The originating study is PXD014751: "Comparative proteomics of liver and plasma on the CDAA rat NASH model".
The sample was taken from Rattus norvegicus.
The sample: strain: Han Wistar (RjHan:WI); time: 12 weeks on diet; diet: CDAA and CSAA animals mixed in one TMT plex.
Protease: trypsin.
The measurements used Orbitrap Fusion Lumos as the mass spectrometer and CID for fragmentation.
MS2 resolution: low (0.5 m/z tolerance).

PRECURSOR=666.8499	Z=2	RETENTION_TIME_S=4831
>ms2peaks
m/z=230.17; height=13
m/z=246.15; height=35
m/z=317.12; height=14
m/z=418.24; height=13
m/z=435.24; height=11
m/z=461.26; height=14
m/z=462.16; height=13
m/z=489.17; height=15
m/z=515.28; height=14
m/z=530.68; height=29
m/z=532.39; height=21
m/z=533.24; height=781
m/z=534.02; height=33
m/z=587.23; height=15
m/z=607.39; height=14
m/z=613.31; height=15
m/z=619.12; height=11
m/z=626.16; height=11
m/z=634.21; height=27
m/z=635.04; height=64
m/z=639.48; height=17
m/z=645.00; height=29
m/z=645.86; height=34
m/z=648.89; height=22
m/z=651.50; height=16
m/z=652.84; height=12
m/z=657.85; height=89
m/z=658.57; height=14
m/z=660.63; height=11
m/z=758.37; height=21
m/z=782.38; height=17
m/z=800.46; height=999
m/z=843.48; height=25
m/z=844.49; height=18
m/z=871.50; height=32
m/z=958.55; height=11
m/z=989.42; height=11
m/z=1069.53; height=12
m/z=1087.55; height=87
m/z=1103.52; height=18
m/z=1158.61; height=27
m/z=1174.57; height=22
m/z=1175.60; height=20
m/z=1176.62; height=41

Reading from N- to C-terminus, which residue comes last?
R = arginine.

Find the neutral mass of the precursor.
Evaluating 2 × (m/z − 1.00728) gives 1331.685 Da.

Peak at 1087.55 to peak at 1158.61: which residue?
The distance between the peaks is 71.06, which fits the residue mass of alanine (A), 71.04.

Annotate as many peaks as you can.
246.15 y2, 800.46 y7, 533.24 b3, 758.37 b5, 871.50 b6, 958.55 b7, 1087.55 b8, 1158.61 b9, 843.48 a6, 657.85 parent-H2O^2

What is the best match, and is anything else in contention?
(tmt)-STDPQLSEAR
Match probability: 0.99
Runners-up: none in contention

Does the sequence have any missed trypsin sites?
Zero missed sites.

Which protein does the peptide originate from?
Deoxynucleoside triphosphate triphosphohydrolase SAMHD1 (Samhd1, D3Z898), residues 438 to 447.

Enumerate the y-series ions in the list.
y2 and y7.

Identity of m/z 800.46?
m/z 800.46: y7, the last 7 residues (PQLSEAR), charge 1+.